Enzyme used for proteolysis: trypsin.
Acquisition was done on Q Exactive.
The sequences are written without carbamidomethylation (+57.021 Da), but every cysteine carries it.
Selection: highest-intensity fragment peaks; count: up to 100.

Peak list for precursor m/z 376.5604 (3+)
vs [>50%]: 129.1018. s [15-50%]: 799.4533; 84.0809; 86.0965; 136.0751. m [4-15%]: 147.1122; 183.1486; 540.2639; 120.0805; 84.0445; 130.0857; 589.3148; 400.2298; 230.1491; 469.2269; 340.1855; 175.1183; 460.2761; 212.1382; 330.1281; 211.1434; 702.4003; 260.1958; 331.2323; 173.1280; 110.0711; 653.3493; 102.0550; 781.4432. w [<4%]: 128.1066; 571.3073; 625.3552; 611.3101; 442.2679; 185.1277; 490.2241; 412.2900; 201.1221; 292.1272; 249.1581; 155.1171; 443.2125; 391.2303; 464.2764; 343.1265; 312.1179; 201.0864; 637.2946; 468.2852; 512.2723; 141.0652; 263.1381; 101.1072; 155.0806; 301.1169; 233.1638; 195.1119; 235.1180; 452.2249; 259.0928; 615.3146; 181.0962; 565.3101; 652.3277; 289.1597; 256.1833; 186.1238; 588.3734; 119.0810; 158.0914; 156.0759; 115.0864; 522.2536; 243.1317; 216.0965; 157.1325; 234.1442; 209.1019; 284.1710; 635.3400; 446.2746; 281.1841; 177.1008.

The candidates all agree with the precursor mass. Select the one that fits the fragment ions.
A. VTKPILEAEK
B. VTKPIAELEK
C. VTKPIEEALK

C

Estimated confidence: 99%
Peak labels:
- y1, 147.1122
- y2, 260.1958
- y3, 331.2323
- y4, 460.2761
- y5, 589.3148
- y6, 702.4003
- y7, 799.4533
- y7++, 400.2298
- y8++, 464.2764
- b2, 201.1221
- y1-H2O, 129.1018
- y1-NH3, 130.0857
- y4-H2O, 442.2679
- y5-H2O, 571.3073
- y7-H2O, 781.4432
- a2, 173.1280
- internal-EEA-H2O, 312.1179
- internal-EEA, 330.1281
- internal-PIE, 340.1855
- internal-IEEA, 443.2125
- internal-PIEE, 469.2269
- internal-PIEEA, 540.2639
- internal-PIEEAL, 653.3493
- immonium E-H2O, 84.0445
- immonium K-NH3, 84.0809
- immonium L/I, 86.0965
- immonium K, 101.1072
- immonium E, 102.0550